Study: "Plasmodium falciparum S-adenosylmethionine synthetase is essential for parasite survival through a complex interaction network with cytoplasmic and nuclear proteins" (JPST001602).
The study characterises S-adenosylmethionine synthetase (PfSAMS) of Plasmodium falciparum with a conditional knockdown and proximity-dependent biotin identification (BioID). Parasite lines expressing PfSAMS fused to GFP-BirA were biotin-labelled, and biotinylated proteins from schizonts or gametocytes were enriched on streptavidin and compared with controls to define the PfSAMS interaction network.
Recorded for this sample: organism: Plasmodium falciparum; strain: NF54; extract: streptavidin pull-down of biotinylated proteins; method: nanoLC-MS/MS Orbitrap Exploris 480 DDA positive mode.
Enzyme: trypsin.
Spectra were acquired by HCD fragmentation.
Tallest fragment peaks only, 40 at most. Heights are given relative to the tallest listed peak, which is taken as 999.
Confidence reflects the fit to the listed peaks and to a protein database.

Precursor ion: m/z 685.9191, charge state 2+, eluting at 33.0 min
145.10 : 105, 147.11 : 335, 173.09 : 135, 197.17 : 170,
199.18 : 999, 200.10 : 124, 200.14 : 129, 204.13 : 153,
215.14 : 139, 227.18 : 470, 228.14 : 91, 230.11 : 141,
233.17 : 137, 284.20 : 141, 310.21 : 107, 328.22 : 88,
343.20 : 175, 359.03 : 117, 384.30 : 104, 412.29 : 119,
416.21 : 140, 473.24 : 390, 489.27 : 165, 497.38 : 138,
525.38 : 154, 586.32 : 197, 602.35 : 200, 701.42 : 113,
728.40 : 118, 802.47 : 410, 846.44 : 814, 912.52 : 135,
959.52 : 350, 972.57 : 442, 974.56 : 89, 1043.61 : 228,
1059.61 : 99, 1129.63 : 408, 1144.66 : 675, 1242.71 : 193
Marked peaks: 147.11 (y1), 489.27 (y4), 602.35 (y5), 701.42 (y6), 802.47 (y7), 972.57 (y9), 1043.61 (y10), 1144.66 (y11), 227.18 (b2), 328.22 (b3), 343.20 (y3-H2O), 310.21 (b3-H2O), 199.18 (a2), 145.10 (int. TA-CO), 173.09 (int. TA), 200.14 (int. QV-CO), 215.14 (int. IT), 228.14 (int. QV), 230.11 (int. TAG)
Sequence: IITAGITVIQVDK
Chance of being right: 0.99
Close rivals: none in contention
Calculated monoisotopic mass: 1369.8181 Da | Cleavages seen: 8 of 12 | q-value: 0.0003 | Precursor neutral mass: 1369.824 Da | Order not fixed by the main ion series: G5-I6, Q10-D12